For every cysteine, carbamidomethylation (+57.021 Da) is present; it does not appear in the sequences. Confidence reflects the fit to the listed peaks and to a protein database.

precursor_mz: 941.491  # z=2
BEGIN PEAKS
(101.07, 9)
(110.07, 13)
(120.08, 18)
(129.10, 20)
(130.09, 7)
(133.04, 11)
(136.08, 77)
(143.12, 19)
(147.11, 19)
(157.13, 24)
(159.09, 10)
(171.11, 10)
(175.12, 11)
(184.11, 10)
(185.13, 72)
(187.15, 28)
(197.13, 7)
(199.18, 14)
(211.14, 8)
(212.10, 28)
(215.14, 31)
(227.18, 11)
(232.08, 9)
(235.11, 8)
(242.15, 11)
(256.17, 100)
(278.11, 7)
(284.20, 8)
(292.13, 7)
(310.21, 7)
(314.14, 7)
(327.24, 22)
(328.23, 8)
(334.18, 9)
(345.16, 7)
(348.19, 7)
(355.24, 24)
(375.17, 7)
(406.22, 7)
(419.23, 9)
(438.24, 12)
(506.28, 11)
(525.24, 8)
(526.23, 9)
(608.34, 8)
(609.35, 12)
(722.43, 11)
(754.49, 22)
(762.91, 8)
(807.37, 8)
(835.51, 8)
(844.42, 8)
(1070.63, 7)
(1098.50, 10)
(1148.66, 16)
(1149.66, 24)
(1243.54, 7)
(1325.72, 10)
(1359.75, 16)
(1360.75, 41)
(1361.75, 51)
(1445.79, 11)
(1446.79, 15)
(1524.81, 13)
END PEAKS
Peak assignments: 147.11 -> y1 +K | 1098.50 -> y9 | 215.14 -> b2 +TL | 328.23 -> b3 +L | 129.10 -> y1-H2O | 130.09 -> y1-NH3 | 197.13 -> b2-H2O | 310.21 -> b3-H2O | 1359.75 -> b12-H2O | 187.15 -> a2 | 101.07 -> imm(Q) | 136.08 -> imm(Y)
Possible peptides:
- TLLLTEISTEYLQDDK (90%)
Modified residues: none | Molecular formula: C83H136N18O31 | Bonds covered: 4 of 15 | Source protein: Phm7p (PHM7, A0A1D8PI19) | Species: Candida albicans

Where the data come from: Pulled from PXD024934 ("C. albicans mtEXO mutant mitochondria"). Source species: Candida albicans. The sample: material: isolated mitochondria; extract: FASP trypsin digest. Digestion: trypsin. These are HCD spectra acquired on LTQ Orbitrap Elite.